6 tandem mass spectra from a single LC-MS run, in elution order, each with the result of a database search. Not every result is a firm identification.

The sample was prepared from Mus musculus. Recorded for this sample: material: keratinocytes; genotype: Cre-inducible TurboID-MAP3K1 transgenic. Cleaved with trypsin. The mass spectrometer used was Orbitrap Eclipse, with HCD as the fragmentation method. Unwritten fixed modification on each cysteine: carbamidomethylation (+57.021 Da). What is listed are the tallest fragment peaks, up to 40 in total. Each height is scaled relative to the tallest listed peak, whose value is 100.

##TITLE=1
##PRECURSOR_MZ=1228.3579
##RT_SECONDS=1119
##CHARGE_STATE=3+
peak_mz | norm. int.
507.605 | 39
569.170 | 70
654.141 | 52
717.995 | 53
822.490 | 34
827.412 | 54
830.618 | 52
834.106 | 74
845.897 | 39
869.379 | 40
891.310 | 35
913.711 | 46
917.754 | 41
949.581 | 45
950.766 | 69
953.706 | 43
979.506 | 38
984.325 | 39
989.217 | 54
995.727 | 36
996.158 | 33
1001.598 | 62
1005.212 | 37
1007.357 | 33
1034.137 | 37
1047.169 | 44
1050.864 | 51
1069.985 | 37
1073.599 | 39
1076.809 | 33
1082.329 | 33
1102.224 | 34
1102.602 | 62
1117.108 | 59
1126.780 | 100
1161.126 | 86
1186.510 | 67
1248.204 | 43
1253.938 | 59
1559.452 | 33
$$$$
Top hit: unidentified

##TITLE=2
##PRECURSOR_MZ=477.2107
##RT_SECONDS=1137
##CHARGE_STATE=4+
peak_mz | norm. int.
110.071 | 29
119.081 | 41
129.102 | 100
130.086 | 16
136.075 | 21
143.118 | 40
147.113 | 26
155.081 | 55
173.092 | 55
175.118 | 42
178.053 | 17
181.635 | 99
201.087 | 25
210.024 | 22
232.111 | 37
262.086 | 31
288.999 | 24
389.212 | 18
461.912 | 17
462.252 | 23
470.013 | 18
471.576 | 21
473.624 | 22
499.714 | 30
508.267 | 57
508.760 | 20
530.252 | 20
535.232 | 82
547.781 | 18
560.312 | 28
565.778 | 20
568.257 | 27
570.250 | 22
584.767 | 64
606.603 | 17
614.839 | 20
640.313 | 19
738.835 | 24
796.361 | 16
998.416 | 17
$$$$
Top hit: AENDDTYKDDVNHNQK (confidence 0.90)
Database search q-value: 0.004 | Protein's organism: Mus musculus
Marked peaks:
y1 147.11
y3 389.21
y5 640.31
y12 2+ 738.84
y13 2+ 796.36
b2 201.09
y1-H2O 129.10
y1-NH3 130.09
a2 173.09
imm(H) 110.07
imm(Y) 136.08

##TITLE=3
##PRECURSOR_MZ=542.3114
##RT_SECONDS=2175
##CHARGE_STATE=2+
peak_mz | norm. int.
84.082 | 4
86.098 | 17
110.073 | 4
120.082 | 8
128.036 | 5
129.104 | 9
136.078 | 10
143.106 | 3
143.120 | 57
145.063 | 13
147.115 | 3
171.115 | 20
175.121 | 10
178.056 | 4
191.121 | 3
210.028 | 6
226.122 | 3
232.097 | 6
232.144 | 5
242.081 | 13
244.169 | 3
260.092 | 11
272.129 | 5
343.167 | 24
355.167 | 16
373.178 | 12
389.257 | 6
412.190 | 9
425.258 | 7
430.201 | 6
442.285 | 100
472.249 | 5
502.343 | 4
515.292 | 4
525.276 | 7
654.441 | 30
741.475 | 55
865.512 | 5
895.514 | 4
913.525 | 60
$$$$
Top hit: IDNLLRDPK (confidence 0.25); none of these (confidence 0.75)
Marked peaks:
y1 147.12
y2 244.17
y6 741.48
b3 343.17
y1-H2O 129.10
imm(K-NH3) 84.08
imm(L/I) 86.10

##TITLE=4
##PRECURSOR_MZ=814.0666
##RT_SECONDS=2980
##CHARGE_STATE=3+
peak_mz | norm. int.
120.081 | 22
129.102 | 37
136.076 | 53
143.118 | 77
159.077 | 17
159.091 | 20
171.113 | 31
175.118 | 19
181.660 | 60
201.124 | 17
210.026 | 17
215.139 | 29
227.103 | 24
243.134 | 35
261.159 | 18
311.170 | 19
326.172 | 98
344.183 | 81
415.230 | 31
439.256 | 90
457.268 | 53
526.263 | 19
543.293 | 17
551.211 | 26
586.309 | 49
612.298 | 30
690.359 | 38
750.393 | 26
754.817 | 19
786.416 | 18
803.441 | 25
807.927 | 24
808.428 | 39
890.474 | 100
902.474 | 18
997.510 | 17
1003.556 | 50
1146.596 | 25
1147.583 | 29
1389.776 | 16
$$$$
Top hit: unassigned

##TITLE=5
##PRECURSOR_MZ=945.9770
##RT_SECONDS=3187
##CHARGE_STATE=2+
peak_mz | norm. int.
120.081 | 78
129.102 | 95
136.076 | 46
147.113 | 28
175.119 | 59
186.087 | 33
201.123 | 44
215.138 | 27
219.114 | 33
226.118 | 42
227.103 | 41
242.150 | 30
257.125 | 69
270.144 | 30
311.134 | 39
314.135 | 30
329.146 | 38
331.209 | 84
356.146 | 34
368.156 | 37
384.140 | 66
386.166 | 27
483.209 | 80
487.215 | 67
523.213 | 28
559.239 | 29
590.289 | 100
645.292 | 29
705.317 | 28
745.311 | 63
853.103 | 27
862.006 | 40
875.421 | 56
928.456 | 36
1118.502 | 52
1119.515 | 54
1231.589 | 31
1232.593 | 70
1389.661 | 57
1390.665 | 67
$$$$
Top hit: FALGISAINEAVDSGDVGR (confidence 0.95)
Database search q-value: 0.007 | Protein's organism: Mus musculus
Marked peaks:
y1 175.12
y3 331.21
y6 590.29
y7 705.32
y9 875.42
y11 1118.50
y12 1231.59
y14 1389.66
b2 219.11
int(ALG) 242.15
int(GDVG) 329.15
imm(F) 120.08
y11 iso1 1119.52
y14 iso1 1390.67

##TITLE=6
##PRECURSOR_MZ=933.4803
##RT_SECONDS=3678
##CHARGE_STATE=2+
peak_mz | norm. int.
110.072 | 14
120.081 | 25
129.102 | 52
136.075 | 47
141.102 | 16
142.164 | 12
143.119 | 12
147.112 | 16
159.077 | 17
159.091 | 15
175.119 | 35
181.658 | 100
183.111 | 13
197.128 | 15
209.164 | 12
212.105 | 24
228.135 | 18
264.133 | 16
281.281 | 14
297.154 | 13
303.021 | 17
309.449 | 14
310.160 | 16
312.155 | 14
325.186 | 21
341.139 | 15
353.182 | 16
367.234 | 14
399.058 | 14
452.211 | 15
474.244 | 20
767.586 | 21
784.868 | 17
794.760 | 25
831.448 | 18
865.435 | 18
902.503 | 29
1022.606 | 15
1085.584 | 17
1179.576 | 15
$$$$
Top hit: no peptide assigned